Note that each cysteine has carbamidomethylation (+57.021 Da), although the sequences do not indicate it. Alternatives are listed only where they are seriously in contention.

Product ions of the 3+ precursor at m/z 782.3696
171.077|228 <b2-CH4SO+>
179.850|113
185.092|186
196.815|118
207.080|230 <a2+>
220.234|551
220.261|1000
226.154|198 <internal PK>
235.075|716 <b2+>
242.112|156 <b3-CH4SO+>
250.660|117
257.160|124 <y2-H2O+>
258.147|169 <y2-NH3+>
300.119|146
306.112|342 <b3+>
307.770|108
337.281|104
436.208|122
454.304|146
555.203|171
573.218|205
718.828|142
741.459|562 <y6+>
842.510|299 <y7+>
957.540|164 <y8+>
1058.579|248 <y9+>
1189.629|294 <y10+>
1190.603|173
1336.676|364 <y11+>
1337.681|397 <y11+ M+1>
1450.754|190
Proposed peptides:
1) M[Oxidation]SASDDTTAIFMTDTPKQIQK | 90%
Mods: oxidation on M1 | Monoisotopic mass: 2344.0927 Da | Share of listed intensity explained: 56% | Bonds covered: 8 of 20 | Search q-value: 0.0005 | Protein match: Tryptophan--tRNA ligase, cytoplasmic (WRS1, Q12109) | Taxon: Saccharomyces cerevisiae | Measured neutral mass: 2344.087 Da

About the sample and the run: The sample was taken from Saccharomyces cerevisiae. Digestion enzyme: trypsin. Run on Q Exactive HF, fragmented with HCD.